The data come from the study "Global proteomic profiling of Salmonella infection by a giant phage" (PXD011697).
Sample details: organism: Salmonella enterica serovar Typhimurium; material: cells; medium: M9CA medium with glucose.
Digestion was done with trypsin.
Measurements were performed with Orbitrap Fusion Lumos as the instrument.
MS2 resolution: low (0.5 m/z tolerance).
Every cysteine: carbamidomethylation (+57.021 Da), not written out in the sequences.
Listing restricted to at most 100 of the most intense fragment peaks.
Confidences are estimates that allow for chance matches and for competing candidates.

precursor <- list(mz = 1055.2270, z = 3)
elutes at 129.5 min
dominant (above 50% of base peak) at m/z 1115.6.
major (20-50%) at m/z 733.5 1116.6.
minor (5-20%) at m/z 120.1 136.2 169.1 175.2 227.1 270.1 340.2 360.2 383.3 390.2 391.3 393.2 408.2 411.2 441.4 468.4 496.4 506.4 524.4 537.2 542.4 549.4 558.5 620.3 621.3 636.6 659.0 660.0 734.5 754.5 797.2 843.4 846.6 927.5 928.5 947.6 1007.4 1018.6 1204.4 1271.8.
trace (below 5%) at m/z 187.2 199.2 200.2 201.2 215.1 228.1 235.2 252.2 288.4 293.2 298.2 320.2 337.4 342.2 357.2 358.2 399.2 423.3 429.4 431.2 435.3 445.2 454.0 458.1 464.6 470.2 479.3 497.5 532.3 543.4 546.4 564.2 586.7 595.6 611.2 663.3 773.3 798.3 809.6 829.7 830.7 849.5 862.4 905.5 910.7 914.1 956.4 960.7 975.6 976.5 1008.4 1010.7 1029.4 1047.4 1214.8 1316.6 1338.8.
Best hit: LLLTTPGINAASGEYEDFGVPATILANFLR
Assignment confidence: 0.99
PTMs: none
Monoisotopic mass: 3162.6601 Da
Error: -0.3 ppm
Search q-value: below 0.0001
Order not fixed by the main ion series: P6-I8, N9-E14, Y15-F18
Assignments:
imm. F	120.1
imm. Y	136.2
y1	175.2
a2	199.2
b2	227.1
y2	288.4
b3	340.2
b4-H2O	423.3
y3	435.3
b4	441.4
b5-H2O	524.4
y4-NH3	532.3
b5	542.4
y4	549.4
y10++	558.5
y5	620.3
y6	733.5
y6 iso1	734.5
b8	809.6
y7	846.6
y8	947.6
y9	1018.6
y10	1115.6
y10 iso1	1116.6
y11	1214.8
y12	1271.8
b14	1338.8